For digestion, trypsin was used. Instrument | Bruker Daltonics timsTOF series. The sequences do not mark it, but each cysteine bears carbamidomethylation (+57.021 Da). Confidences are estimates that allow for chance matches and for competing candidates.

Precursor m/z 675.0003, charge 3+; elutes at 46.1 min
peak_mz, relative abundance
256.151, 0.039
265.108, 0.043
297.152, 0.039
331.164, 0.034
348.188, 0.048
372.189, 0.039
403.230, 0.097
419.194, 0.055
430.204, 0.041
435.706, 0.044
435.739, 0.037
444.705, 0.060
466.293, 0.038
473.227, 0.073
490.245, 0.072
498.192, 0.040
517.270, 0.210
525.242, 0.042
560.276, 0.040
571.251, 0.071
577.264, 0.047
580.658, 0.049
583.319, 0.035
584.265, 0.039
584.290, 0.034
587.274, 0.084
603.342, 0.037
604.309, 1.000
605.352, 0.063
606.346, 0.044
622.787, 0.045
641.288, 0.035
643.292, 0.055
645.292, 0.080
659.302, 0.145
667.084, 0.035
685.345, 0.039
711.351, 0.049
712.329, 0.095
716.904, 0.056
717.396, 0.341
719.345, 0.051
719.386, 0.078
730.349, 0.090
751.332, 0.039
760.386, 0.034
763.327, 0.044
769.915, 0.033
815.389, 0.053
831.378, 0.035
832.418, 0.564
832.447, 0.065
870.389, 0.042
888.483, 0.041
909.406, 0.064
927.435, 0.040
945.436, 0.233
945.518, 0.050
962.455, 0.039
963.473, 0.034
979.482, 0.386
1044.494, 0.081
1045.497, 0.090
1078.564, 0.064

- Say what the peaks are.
  403.230 (y3 +LDR); 517.270 (y4 +N); 604.309 (y5 +S); 717.396 (y6 +I); 832.418 (y7 +D); 979.482 (y8 +F); 490.245 (y8(2+)); 1078.564 (y9 +V); 372.189 (b5); 659.302 (b8 +DTA); 730.349 (b9 +A); 831.378 (b10 +T); 945.436 (b12 +GG); 1044.494 (b13 +V); 587.274 (y5-NH3); 815.389 (y7-NH3); 962.455 (y8-NH3); 760.386 (y15-NH3(2+)); 641.288 (b8-H2O); 712.329 (b9-H2O); 870.389 (b11-H2O); 927.435 (b12-H2O); 419.194 (internal GVFD); 1045.497 (b13 13C)

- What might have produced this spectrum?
  GTGGVDTAATGGVFDISNLDR (0.99)

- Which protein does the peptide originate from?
  Creatine kinase U-type, mitochondrial (CKMT1A, P12532, Homo sapiens), residues 354 to 374.

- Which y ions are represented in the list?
  y3, y4, y5, y6, y7, y8 and y9.

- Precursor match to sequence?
  Calculated m/z 674.9957 implies an error of +6.7 ppm.